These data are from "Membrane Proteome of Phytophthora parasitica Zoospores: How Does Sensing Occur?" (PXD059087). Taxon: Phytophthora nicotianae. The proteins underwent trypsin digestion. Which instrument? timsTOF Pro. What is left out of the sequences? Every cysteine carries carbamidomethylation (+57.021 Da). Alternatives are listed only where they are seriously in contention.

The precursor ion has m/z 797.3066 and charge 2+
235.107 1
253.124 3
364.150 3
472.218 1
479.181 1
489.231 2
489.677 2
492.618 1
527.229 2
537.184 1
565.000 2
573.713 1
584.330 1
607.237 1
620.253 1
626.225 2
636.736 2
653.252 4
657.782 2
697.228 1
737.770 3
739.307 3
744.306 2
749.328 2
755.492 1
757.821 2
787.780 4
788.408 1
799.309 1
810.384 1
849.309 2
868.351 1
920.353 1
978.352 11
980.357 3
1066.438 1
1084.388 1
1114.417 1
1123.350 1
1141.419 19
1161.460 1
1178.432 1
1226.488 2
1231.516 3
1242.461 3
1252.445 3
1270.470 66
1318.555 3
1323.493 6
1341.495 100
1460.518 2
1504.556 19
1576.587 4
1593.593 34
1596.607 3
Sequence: DCSEKNDEYEAYA
Estimated confidence: 0.99
Could also be: n/a
Modified residues: only the fixed ones
Calculated mass: 1592.5937 Da
Explained intensity: 70%
Bond coverage: 8 of 12
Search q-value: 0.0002
Measured neutral mass: 1592.599 Da
Peptide ends: one end was not made by the enzyme
Order taken from the database: D1-C2, E4-D7
Assigned peaks: 235.11 is y2-H2O | 253.12 is y2 | 364.15 is internal YEA | 489.68 is b8++ | 537.18 is internal DEYE | 849.31 is b7 | 978.35 is b8 | 1141.42 is b9 | 1231.52 is y10 | 1242.46 is a10 | 1252.45 is b10-H2O | 1270.47 is b10 | 1318.56 is y11 | 1323.49 is b11-H2O | 1341.50 is b11 | 1504.56 is b12